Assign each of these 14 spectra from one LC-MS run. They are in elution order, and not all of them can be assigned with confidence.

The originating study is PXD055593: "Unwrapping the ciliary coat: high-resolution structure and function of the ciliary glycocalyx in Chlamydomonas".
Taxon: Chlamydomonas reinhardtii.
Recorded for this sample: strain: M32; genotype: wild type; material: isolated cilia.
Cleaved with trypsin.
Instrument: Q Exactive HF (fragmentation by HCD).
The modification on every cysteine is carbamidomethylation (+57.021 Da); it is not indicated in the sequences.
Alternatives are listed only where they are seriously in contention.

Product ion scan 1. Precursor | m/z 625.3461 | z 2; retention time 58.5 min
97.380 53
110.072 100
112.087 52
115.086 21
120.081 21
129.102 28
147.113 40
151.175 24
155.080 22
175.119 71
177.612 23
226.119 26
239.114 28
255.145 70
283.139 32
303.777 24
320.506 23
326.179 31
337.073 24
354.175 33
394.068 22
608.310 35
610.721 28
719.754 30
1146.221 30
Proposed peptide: PGAGAPKVWGGPR
Confidence: favoured
Other contenders: n/a
Marked peaks: 175.12: y1+ | 155.08: b2+ | 226.12: b3+ | 283.14: b4+ | 354.18: b5+ | 255.15: y2-NH3+ | 326.18: a5+ | 112.09: immonium R-NH3

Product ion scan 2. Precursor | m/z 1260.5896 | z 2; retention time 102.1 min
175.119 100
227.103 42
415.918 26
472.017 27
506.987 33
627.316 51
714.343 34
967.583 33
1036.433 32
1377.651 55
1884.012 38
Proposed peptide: PEYEPEEIRPPQDTPDVHSER
Confidence: uncertain
Other contenders: n/a
Marked peaks: 175.12: y1+ | 627.32: y5+ | 1377.65: y12+ | 227.10: b2+

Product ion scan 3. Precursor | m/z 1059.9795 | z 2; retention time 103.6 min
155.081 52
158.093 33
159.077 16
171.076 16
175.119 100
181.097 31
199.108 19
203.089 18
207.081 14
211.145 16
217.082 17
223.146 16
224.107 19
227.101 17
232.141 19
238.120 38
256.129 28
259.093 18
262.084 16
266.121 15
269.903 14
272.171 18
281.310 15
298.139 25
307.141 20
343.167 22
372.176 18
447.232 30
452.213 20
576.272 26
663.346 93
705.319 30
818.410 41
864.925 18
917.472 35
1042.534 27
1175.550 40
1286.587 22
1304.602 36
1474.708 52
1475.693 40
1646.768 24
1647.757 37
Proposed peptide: GPTSEGDGLEEEVLEEQSGR isolated at M+1
Confidence: secure
Other contenders: n/a
Formula: C85H136N24O39
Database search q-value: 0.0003
From protein: Uncharacterized protein (CHLRE_17g727550v5, A0A2K3CQR7)
Marked peaks: 175.12: y1+ | 232.14: y2+ | 447.23: y4+ | 576.27: y5+ | 705.32: y6+ | 818.41: y7+ | 917.47: y8+ | 1175.55: y10+ | 1304.60: y11+ | 1474.71: y13+ | 1646.77: y15+ | 155.08: b2+ | 256.13: b3+ | 343.17: b4+ | 158.09: y1-NH3+ | 1286.59: y11-H2O+ | 238.12: b3-H2O+ | 181.10: internal PT-H2O | 199.11: internal PT | 217.08: internal SE | 259.09: internal EE | 372.18: internal LEE

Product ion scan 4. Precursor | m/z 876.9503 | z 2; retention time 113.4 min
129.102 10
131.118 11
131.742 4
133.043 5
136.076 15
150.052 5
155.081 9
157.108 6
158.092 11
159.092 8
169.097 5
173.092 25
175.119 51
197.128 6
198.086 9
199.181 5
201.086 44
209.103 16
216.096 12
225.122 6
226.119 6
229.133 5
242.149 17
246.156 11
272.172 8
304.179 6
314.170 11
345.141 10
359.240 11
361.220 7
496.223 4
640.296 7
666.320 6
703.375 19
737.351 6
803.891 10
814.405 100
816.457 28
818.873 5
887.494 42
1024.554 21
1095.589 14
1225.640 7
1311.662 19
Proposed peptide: AELQSEAHALSQELAR
Confidence: secure
Other contenders: n/a
Formula: C73H121N23O27
Precursor mass error: +3.3 ppm
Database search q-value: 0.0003
From protein: Uncharacterized protein (CHLRE_09g389150v5, A0A2K3DDM6)
Marked peaks: 175.12: y1+ | 246.16: y2+ | 359.24: y3+ | 703.38: y6+ | 816.46: y7+ | 887.49: y8+ | 1024.55: y9+ | 1095.59: y10+ | 1311.66: y12+ | 201.09: b2+ | 314.17: b3+ | 157.11: y1-H2O+ | 158.09: y1-NH3+ | 229.13: y2-NH3+ | 640.30: b6-H2O+ | 173.09: a2+ | 198.09: internal QS-H2O | 209.10: internal AH | 216.10: internal QS | 242.15: internal LQ | 345.14: internal QSE

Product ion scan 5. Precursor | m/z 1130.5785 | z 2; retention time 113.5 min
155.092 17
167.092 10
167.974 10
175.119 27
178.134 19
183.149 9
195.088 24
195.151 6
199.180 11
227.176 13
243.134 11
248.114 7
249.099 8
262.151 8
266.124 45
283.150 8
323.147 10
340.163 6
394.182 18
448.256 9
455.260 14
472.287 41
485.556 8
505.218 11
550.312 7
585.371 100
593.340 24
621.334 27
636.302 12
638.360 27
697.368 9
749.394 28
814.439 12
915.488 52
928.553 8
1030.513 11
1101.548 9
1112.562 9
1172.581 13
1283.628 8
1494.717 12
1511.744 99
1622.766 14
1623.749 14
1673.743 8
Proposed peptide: LLEAGHQPNQAADTGGDIPLSR
Confidence: secure
Other contenders: n/a
Formula: C95H154N30O34
Precursor mass error: +8.0 ppm
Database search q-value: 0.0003
From protein: Flagellar associated protein (CHLRE_14g614850v5, A0A2K3CXH6)
Marked peaks: 175.12: y1+ | 262.15: y2+ | 472.29: y4+ | 585.37: y5+ | 814.44: y8+ | 915.49: y9+ | 1030.51: y10+ | 1101.55: y11+ | 1172.58: y12+ | 1511.74: y15+ | 227.18: b2+ | 621.33: b6+ | 749.39: b7+ | 455.26: y4-NH3+ | 1283.63: y13-NH3+ | 1494.72: y15-NH3+ | 1622.77: y16-NH3+ | 199.18: a2+ | 593.34: a6+ | 167.09: internal GH-CO | 195.09: internal GH | 243.13: internal LE | 266.12: internal HQ | 323.15: internal GHQ | 340.16: internal QPN | 394.18: internal AGHQ

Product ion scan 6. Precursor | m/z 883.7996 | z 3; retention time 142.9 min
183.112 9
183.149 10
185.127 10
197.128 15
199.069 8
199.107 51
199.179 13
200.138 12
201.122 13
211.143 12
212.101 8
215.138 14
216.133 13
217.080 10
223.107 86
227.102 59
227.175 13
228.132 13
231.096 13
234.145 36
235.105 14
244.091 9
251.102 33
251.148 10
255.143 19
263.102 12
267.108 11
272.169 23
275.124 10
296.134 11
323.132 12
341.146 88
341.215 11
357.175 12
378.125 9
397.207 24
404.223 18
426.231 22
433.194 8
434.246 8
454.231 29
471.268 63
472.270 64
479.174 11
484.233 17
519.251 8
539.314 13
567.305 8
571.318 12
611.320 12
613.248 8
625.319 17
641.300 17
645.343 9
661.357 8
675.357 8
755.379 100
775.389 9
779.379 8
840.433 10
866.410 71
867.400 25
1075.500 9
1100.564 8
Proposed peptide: PENILLHHTGHVLLTDFDLSYSK
Confidence: favoured
Other contenders: n/a
Marked peaks: 234.15: y2+ | 397.21: y3+ | 199.11: y3++ | 484.23: y4+ | 1075.50: y9+ | 227.10: b2+ | 341.15: b3+ | 454.23: b4+ | 567.31: b5+ | 625.32: b11++ | 216.13: y2-H2O+ | 323.13: b3-H2O+ | 296.13: internal HTG | 357.18: internal ENI | 433.19: internal HHTG | 479.17: internal TDFD

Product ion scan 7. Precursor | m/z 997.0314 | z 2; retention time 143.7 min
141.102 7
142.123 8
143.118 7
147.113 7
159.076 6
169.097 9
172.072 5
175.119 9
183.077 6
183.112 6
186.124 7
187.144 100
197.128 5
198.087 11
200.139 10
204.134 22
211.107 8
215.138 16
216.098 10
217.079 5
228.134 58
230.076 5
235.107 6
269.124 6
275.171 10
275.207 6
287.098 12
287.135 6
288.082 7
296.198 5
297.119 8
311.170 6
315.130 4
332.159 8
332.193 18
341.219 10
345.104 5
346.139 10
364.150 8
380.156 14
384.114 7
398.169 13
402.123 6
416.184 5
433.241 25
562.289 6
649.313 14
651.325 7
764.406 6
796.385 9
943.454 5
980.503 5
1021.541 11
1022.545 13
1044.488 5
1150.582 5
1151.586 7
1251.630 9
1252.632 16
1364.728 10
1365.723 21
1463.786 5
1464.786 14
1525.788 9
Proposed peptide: EANTLVLTEGTVLGGGAFSR isolated at M+1
Confidence: probable
Other contenders: n/a
Formula: C86H142N24O30
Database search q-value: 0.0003
Marked peaks: 175.12: y1+ | 651.33: y7+ | 764.41: y8+ | 1021.54: y11+ | 1150.58: y12+ | 1251.63: y13+ | 1364.73: y14+ | 1463.79: y15+ | 315.13: b3+ | 416.18: b4+ | 183.08: b2-H2O+ | 297.12: b3-H2O+ | 398.17: b4-H2O+ | 287.14: a3+ | 1022.55: y11+ M+1 | 1151.59: y12+ M+1 | 1252.63: y13+ M+1 | 1365.72: y14+ M+1 | 1464.79: y15+ M+1

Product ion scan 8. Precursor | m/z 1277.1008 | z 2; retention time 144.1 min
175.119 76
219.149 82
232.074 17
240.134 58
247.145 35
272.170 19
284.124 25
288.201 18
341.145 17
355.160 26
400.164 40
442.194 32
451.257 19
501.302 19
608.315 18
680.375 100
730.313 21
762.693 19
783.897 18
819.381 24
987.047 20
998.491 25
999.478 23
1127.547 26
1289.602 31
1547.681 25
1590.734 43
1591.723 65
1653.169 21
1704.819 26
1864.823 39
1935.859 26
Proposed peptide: FVSDPAACITEAYETTDTQYLR isolated at M+2
Confidence: favoured
Other contenders: FVSDPAACITEAYETTDTQ[Deamidated]YLR isolated at M+1, outside chance
A deamidated peptide is hard to tell from a heavier isotope of the unmodified one.
From protein: protein-serine/threonine phosphatase (CHLRE_12g529150v5, A0A2K3D4N8)
Marked peaks, taking the likeliest candidate: 175.12: y1+ | 288.20: y2+ | 451.26: y3+ | 680.38: y5+ | 1289.60: y10+ | 1590.73: y13+ | 247.15: b2+ | 219.15: a2+ | 240.13: internal PAA | 284.12: internal DPA | 355.16: internal DPAA | 400.16: internal PAAC

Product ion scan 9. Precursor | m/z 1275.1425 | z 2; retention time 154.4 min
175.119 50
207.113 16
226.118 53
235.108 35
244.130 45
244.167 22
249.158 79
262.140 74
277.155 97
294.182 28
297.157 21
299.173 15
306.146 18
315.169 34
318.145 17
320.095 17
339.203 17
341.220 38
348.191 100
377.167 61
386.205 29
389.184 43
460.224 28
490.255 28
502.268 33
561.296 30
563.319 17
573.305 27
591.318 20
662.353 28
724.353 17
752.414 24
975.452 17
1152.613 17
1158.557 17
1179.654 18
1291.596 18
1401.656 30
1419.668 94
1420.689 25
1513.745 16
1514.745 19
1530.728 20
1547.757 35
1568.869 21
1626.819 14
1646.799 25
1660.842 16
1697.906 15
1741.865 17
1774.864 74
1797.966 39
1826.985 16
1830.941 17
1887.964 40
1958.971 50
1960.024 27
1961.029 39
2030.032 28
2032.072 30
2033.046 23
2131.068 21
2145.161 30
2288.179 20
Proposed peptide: no peptide assigned

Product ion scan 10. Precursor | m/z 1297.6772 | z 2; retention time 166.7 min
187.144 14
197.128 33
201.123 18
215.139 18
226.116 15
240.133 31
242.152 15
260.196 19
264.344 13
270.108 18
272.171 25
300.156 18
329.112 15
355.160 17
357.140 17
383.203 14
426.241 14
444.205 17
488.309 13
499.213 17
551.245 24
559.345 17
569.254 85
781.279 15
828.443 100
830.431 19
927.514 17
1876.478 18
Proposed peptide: ASDGLSVTITLTSADAYVPGDALDIK isolated at M+1
Confidence: uncertain
Other contenders: n/a
Marked peaks: 260.20: y2+ | 488.31: y4+ | 559.35: y5+ | 828.44: y8+ | 927.51: y9+ | 444.21: b5+ | 270.11: internal PGD | 300.16: internal DAL | 569.25: internal PGDALD

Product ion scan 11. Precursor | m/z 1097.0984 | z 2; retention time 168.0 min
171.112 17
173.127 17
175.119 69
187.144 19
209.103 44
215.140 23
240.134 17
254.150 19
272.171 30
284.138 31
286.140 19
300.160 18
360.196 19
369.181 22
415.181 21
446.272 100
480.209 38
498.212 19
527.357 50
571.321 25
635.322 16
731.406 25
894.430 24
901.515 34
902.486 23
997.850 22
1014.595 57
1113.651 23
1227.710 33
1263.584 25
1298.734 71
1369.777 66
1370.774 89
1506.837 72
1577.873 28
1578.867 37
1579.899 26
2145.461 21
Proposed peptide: EGLDTVAHAANVLAVGLDVATR isolated at M+1
Confidence: secure
Other contenders: n/a
Formula: C94H158N28O32
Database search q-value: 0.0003
From protein: Uncharacterized protein (CHLRE_03g161550v5, A8IFZ1)
Marked peaks: 175.12: y1+ | 446.27: y4+ | 731.41: y7+ | 901.52: y9+ | 1014.60: y10+ | 1113.65: y11+ | 1227.71: y12+ | 1298.73: y13+ | 1369.78: y14+ | 1506.84: y15+ | 1577.87: y16+ | 300.16: b3+ | 415.18: b4+ | 894.43: b9+ | 498.21: b5-H2O+ | 171.11: internal GL | 209.10: internal AH | 286.14: internal GLD | 1370.77: y14+ M+1 | 1578.87: y16+ M+1

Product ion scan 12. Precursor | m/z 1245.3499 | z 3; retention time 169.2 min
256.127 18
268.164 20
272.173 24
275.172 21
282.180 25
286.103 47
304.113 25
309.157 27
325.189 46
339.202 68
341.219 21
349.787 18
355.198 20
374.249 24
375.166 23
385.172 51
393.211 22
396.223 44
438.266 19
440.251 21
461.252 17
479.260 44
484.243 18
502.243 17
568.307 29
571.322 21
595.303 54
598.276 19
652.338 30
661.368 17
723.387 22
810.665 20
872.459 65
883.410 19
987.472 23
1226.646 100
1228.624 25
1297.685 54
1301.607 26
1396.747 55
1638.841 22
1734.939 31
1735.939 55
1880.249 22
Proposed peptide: VDIPQVAQQPIAGLPALSAQPQ[Deamidated]IVAPSAVPNGSLAASR isolated at M+1
Confidence: outside chance
Other contenders: VDIPQVAQQPIAGLPALSAQPQIVAPSAVPNGSLAASR isolated at M+2, outside chance; VDIPQVAQ[Deamidated]QPIAGLPALSAQPQIVAPSAVPNGSLAASR isolated at M+1, outside chance; VDIPQ[Deamidated]VAQQPIAGLPALSAQPQIVAPSAVPNGSLAASR isolated at M+1, outside chance
A deamidated peptide is hard to tell from a heavier isotope of the unmodified one.
Marked peaks, taking the likeliest candidate: 661.37: y7+ | 872.46: y9+ | 1226.65: y13+ | 1297.69: y14+ | 1396.75: y15+ | 1735.94: y18+ | 268.16: internal GLP | 282.18: internal PIA | 325.19: internal PQV | 339.20: internal IPQ | 355.20: internal VAPS | 396.22: internal PQVA | 440.25: internal PALSA | 568.31: internal PALSAQ | 652.34: internal PQVAQQ

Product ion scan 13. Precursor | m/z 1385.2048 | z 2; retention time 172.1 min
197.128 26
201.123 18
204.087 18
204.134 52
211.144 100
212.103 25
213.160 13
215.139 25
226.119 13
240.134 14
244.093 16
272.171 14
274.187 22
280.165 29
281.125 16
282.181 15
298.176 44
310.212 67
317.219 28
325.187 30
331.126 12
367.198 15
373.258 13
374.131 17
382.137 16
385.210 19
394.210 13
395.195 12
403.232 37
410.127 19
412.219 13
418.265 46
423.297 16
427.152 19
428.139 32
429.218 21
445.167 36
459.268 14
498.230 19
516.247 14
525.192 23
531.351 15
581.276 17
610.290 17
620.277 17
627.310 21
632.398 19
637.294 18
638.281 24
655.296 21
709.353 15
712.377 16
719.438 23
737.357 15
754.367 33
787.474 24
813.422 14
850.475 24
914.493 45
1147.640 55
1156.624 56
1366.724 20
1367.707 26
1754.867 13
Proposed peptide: AN[Deamidated]GSNPLVLFSGDAYNPSLMSTITLGK isolated at M+1
Confidence: probable
Other contenders: n/a
Formula: C122H194N30O41S
From protein: 5'-nucleotidase (CHLRE_03g180450v5, A0A2K3DXP6)
Marked peaks: 204.13: y2+ | 317.22: y3+ | 418.27: y4+ | 531.35: y5+ | 632.40: y6+ | 719.44: y7+ | 850.48: y8+ | 1147.64: y11+ | 1754.87: y17+ | 244.09: b3+ | 331.13: b4+ | 445.17: b5+ | 754.37: b8+ | 428.14: b5-NH3+ | 525.19: b6-NH3+ | 637.29: b7-H2O+ | 638.28: b7-NH3+ | 280.17: internal PSL-H2O | 298.18: internal PSL | 310.21: internal PLV | 325.19: internal NPL | 374.13: internal N[Deamidated]GSN | 412.22: internal SNPL | 423.30: internal PLVL | 429.22: internal PSLM | 516.25: internal PSLMS

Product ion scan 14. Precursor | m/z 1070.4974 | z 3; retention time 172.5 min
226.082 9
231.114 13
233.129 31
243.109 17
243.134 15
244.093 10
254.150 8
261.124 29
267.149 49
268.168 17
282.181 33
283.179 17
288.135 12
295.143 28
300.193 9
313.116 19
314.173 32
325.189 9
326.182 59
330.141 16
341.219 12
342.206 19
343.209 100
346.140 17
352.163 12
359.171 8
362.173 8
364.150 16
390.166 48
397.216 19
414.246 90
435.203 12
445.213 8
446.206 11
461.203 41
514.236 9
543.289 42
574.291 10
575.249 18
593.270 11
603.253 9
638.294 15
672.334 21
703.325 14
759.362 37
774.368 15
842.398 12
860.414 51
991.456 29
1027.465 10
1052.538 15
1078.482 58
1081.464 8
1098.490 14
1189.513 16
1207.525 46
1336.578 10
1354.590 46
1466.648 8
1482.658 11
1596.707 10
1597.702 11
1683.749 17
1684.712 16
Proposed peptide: FFGTANPYEALEALSNQFESMTSEEAPAR isolated at M+2
Confidence: probable
Other contenders: FFGTANPYEALEALSN[Deamidated]QFESMTSEEAPAR isolated at M+1, outside chance
A deamidated peptide is hard to tell from a heavier isotope of the unmodified one.
Formula: C141H207N35O49S
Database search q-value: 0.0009
Marked peaks, taking the likeliest candidate: 343.21: y3+ | 414.25: y4+ | 543.29: y5+ | 672.33: y6+ | 759.36: y7+ | 860.41: y8+ | 991.46: y9+ | 1078.48: y10+ | 1207.53: y11+ | 1354.59: y12+ | 1482.66: y13+ | 1596.71: y14+ | 1683.75: y15+ | 295.14: b2+ | 352.16: b3+ | 638.29: b6+ | 1027.47: b9+ | 1098.49: b10+ | 326.18: y3-NH3+ | 397.22: y4-NH3+ | 842.40: y8-H2O+ | 1189.51: y11-H2O+ | 1336.58: y12-H2O+ | 435.20: b4-H2O+ | 1081.46: b10-NH3+ | 267.15: a2+ | 233.13: internal PY-CO | 243.11: internal NQ | 243.13: internal LE | 261.12: internal PY | 314.17: internal EAL | 330.14: internal SNQ | 346.14: internal YEA-H2O | 364.15: internal YEA | 390.17: internal PYE | 446.21: internal ANPY | 461.20: internal PYEA | 574.29: internal PYEAL | 1597.70: y14+ M+1